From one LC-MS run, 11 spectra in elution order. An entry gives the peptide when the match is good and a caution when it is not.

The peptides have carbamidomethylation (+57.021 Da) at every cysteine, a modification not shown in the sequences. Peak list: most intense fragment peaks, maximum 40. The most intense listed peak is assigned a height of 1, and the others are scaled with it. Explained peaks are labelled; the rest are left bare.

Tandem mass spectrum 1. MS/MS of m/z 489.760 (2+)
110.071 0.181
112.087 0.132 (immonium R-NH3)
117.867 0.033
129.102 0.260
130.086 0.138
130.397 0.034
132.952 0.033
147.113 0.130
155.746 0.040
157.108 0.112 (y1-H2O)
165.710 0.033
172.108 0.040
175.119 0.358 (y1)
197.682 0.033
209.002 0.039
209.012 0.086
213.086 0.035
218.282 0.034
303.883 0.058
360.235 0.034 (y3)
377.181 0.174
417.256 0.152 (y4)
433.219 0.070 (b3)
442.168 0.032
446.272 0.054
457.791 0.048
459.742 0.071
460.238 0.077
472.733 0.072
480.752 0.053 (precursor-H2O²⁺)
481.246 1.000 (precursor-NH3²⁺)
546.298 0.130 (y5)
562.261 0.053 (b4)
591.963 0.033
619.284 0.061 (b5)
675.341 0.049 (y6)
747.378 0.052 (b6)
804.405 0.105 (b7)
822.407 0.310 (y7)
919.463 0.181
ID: RFEEGKGR
Confidence: confident
Observed mass: 977.505 Da; Order not fixed by the main ion series: none

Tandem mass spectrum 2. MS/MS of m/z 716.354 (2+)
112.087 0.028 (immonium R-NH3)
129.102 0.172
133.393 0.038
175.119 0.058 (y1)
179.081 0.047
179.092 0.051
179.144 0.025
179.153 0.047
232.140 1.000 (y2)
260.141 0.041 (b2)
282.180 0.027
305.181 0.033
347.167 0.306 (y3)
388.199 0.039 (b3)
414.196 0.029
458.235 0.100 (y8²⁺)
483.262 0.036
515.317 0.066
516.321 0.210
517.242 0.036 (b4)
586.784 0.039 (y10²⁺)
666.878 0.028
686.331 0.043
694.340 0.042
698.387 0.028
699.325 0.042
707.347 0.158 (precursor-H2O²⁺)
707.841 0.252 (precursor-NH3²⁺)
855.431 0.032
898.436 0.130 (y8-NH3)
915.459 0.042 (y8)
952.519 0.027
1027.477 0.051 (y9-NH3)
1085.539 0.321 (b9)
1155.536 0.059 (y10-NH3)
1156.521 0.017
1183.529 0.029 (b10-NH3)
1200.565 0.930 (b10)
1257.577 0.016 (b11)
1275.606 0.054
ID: MKQEPVRTDDGR
Confidence: confident
Observed mass: 1430.693 Da; Order not fixed by the main ion series: M1-K2, P5-D9

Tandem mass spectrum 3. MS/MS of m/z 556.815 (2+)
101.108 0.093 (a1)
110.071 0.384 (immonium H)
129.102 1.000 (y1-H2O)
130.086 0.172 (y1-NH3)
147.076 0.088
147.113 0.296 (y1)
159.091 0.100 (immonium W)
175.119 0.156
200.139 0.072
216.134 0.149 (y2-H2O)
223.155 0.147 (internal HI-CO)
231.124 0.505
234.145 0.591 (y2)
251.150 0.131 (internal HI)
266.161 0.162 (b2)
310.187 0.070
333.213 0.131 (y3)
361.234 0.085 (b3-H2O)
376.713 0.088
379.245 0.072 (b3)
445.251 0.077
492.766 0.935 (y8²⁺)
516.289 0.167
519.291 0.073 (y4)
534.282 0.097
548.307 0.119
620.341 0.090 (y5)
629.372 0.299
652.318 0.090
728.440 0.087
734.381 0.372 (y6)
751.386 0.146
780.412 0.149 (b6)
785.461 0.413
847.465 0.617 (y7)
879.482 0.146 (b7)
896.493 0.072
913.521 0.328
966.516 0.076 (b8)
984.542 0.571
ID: KHINTWVSK
Confidence: confident
Observed mass: 1111.615 Da; Order not fixed by the main ion series: none

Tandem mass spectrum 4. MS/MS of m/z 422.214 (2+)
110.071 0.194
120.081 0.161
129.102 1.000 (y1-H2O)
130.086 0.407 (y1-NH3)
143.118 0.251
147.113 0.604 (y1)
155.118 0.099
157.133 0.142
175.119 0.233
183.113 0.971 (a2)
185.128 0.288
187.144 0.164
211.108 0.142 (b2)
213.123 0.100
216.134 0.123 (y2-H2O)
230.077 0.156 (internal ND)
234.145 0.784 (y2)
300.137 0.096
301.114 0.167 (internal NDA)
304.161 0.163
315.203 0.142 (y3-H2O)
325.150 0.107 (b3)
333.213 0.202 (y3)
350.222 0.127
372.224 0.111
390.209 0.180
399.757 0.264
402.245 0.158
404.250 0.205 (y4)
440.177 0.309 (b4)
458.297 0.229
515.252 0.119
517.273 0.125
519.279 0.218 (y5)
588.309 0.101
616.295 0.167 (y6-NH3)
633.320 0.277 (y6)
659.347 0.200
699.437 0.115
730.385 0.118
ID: (pyro)-QVNDAVSK
Confidence: confident
Observed mass: 842.413 Da; Order not fixed by the main ion series: Q1-V2

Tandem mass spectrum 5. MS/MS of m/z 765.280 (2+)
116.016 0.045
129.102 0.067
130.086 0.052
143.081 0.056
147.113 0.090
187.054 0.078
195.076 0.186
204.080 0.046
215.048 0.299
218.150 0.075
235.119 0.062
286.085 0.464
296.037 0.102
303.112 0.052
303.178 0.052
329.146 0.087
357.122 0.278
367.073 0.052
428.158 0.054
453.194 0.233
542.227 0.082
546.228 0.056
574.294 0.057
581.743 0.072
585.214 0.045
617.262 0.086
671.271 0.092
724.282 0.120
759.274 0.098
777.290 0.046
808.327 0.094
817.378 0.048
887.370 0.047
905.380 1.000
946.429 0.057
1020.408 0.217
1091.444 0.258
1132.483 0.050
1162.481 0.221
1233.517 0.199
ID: unknown
Observed mass: 1528.545 Da

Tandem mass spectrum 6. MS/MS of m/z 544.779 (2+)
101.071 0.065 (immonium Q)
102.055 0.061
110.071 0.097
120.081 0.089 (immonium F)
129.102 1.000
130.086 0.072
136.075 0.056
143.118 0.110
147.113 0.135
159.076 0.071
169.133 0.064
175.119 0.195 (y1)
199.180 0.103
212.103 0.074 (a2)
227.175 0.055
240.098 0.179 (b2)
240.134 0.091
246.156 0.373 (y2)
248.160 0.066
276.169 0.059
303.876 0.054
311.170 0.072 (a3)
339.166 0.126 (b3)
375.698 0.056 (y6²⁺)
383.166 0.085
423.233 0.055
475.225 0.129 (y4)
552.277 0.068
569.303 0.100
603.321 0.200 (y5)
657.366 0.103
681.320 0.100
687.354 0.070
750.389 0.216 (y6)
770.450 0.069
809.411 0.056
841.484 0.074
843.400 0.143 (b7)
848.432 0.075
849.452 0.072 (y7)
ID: (pyro)-QQVFKNDAR
Confidence: confident
Observed mass: 1087.543 Da; Order not fixed by the main ion series: Q1-Q2, N6-D7

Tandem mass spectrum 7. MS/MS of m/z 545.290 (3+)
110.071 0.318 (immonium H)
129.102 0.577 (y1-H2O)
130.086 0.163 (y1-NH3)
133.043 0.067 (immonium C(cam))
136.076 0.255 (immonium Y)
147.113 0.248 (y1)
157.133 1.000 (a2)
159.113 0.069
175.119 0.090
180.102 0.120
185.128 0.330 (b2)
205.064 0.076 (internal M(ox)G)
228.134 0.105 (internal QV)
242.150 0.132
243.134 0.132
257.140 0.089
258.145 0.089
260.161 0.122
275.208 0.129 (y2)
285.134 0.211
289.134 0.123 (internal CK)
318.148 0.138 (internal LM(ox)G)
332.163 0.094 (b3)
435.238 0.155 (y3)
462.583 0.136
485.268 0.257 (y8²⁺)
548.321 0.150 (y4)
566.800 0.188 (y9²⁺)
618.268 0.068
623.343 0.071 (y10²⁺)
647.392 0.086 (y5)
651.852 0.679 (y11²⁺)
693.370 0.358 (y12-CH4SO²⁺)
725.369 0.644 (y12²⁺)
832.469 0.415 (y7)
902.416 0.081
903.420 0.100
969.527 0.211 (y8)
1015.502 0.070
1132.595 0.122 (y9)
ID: ALM(ox)GLYHGQVLCKK
Confidence: confident
Observed mass: 1632.848 Da; Order not fixed by the main ion series: A1-L2, G8-Q9

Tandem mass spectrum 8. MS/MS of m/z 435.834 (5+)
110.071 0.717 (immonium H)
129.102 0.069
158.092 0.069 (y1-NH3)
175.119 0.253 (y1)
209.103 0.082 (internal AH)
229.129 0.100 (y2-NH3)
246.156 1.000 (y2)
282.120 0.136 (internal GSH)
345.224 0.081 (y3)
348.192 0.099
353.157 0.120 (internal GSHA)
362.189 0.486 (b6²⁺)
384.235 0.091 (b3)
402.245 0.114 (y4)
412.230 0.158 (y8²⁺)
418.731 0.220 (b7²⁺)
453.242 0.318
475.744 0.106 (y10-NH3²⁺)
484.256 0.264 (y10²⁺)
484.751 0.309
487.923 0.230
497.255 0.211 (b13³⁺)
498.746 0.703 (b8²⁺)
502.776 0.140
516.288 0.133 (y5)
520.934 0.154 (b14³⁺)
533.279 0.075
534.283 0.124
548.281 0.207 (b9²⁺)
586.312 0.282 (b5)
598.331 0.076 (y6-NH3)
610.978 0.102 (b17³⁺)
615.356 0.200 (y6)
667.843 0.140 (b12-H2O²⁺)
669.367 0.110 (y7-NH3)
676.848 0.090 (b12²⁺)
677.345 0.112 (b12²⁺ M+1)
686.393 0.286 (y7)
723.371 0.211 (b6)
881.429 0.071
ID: RINMAHLCVIGSHAVNGVAR
Confidence: confident
Observed mass: 2174.134 Da; Order not fixed by the main ion series: R1-N3, M4-A5, G11-S12

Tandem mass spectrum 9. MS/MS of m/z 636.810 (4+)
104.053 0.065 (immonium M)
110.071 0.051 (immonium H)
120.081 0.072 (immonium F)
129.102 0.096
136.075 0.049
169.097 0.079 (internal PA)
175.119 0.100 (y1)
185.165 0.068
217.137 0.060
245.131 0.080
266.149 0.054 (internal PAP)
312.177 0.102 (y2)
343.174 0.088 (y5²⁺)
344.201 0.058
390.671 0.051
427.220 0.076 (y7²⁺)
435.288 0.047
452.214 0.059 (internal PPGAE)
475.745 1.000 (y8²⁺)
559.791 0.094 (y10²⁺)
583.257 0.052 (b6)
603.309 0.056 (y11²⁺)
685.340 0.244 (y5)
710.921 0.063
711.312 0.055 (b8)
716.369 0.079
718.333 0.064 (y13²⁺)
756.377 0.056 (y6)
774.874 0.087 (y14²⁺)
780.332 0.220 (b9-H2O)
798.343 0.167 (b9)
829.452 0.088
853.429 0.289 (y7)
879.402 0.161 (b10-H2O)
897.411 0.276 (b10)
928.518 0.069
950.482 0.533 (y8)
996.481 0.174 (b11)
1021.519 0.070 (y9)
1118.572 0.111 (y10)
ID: MPPGAEAGSVVLDDSPAPPAPFEHR
Confidence: confident
Observed mass: 2543.211 Da; Order not fixed by the main ion series: M1-E6, A7-G8, P21-E23

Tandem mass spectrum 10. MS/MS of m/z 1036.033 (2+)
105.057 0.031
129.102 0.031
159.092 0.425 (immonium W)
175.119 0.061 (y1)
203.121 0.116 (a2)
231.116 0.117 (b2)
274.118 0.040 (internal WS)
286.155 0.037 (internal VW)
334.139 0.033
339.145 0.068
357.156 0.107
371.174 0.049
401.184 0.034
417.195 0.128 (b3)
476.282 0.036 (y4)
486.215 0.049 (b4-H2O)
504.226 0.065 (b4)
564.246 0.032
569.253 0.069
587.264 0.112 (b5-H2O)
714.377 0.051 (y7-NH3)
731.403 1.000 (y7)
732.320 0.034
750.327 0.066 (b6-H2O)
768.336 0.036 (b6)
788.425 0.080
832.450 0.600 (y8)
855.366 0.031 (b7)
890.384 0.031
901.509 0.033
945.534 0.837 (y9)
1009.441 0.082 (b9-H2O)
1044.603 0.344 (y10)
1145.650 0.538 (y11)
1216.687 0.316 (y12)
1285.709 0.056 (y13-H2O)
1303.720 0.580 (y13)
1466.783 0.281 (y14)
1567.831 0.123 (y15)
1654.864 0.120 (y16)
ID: MVWSTYSATVLTPGTTVTR
Confidence: confident
Observed mass: 2070.051 Da; Order not fixed by the main ion series: M1-V2, P13-T15, T16-T18

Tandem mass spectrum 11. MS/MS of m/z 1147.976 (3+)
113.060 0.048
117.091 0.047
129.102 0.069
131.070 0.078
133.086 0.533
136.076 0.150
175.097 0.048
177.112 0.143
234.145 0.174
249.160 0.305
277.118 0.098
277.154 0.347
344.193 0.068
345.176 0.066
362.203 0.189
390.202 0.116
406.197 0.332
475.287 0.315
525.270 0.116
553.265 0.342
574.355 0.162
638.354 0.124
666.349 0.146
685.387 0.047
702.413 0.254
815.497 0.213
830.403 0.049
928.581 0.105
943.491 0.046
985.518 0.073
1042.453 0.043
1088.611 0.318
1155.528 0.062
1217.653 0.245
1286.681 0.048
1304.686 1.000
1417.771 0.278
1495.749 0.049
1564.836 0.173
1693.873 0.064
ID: unassigned
Observed mass: 3440.906 Da

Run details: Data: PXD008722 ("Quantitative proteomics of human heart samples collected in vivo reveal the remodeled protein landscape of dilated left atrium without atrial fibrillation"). Species of origin: Homo sapiens. Sample details: material: right atrium biopsy; clinical group: mitral valve regurgitation; fraction: 6. Digestion: trypsin. Data were collected with HCD fragmentation on Q Exactive.